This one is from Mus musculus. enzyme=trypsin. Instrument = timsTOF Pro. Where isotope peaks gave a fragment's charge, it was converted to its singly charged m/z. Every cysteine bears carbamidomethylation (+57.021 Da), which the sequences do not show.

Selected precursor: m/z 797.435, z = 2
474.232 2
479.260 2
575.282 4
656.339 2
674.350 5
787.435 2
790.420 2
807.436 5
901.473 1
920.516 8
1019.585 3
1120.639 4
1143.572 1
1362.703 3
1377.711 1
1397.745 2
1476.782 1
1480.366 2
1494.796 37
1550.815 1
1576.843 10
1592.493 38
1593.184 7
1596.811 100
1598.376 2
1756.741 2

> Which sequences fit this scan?
VPGGYTVINK(hib)FQGK
Conf.: probable
Competing matches: none

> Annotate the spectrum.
{"1494.796": "y13", "920.516": "y7", "807.436": "y6", "674.350": "b7", "1120.639": "y9", "575.282": "b6", "1019.585": "y8", "1397.745": "y12", "787.435": "b8", "479.260": "y4", "656.339": "b7-H2O", "474.232": "b5", "901.473": "b9", "1476.782": "y13-H2O"}

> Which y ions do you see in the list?
y4, y6, y7, y8, y9, y12 and y13.

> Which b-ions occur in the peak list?
b5, b6, b7, b8 and b9.